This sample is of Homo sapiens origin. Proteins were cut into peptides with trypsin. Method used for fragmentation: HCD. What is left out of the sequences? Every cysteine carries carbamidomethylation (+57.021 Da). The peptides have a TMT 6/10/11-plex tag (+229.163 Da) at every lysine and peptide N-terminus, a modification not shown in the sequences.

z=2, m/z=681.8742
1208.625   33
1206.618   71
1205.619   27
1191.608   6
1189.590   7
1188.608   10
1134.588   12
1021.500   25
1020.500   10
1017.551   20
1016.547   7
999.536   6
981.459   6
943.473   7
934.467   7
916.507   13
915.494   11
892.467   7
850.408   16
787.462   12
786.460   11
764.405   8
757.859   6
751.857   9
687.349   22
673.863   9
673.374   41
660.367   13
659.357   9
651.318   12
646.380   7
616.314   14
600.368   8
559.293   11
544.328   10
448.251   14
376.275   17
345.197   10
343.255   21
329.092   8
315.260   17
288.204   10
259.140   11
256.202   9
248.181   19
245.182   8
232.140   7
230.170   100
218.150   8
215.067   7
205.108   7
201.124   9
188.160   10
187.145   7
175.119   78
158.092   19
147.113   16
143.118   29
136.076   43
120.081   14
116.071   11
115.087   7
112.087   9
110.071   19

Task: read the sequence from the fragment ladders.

With a charge of 2+, the precursor at m/z 681.8742 amounts to 1361.734 Da as a neutral molecule.

We read the y series from the C-terminus, starting from water plus a proton (19.018):
y1 175.119: +156.101 = R
y ion 448.251: +273.132 = perhaps C(+57.02) + L/I (order unknown)
y ion 1020.500: +572.249 = residues not identified by this step
Gap between the last y ion and the whole peptide (MH+): 342.24 = L/I with the terminal +229.16

b series, N-terminal residue first, counted from a proton (1.007):
b1 343.255: +342.248 = L/I with the terminal +229.16
b3 544.328: +201.073 = perhaps N + S (order unknown)
b4 673.374: +129.046 = E
b5 786.460: +113.086 = L/I
b6 915.494: +129.034 = E
b7 1016.547: +101.053 = T
Step from the last b ion to MH+ less water: 328.18 = residues not identified by this step

The complement of y 175.119 lies 172.08 from b 1016.547: perhaps A + T (order unknown)

What the steps support is L{201.073}ELET{172.08}R; they leave the rest open. Leu and Ile weigh the same, so both are written L.

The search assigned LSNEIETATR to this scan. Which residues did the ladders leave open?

SN accounts for the 201.073 gap (calc. 201.075).
AT accounts for the 172.08 gap (calc. 172.085).
Peptide mass: 1361.735 Da (calculated).

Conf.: confident
Identified fragments:
ion	m/z
y1	175.12
y4	448.25
y9	1020.50
b1	343.26
b3	544.33
b4	673.37
b5	786.46
b6	915.49
b7	1016.55
y1-NH3	158.09
y2-NH3	259.14
y5-H2O	559.29
b7-NH3	999.54
a1	315.26
immonium R-NH3	112.09
cleaved tag	230.17